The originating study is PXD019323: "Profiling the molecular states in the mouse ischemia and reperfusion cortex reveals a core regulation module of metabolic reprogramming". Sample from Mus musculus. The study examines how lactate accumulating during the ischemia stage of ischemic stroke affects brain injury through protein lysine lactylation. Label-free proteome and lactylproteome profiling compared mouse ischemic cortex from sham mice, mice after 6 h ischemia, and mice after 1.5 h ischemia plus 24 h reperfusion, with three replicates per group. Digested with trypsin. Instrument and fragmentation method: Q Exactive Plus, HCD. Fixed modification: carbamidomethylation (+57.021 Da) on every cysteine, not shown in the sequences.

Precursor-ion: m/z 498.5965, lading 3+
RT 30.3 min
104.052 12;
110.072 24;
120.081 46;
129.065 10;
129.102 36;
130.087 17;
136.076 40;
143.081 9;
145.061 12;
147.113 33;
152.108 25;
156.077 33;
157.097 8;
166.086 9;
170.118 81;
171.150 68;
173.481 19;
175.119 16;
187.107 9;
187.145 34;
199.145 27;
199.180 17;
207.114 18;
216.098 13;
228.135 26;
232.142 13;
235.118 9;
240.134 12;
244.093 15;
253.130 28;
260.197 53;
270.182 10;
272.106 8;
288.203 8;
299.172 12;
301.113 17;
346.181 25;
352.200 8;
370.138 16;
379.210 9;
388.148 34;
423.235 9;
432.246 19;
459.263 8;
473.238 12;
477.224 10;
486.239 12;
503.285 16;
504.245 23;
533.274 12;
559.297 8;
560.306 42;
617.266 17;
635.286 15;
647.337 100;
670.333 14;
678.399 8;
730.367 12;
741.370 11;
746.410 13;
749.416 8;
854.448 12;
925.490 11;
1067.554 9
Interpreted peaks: y1 +K 147.11; y2 +I 260.20; y4 +GD 432.25; y5 +A 503.29; y6 +G 560.31; y7 +S 647.34; y8 +V 746.41; b4 504.25; b5 +M 635.29; y1-H2O 129.10; y1-NH3 130.09; b3-H2O 272.11; b4-H2O 486.24; b6-H2O 730.37; int(SGA) 216.10; int(AGD) 244.09; int(GAGD) 301.11; int(K[hydroxyisobutyryl]ML) 459.26; int(MK[hydroxyisobutyryl]M) 477.22; immonium M 104.05
Likeliest peptide: GTMK[hydroxyisobutyryl]MLVSGAGDIK
Reliability: 0.90
Mods: hydroxyisobutyrylation on K4
Formula: C63H112N16O21S2
Theoretical neutral mass: 1492.7629 Da
Intensity explained: 36%
Bonds covered: 9 of 13
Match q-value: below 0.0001
Protein match: T-complex protein 1 subunit zeta (Cct6a, P80317)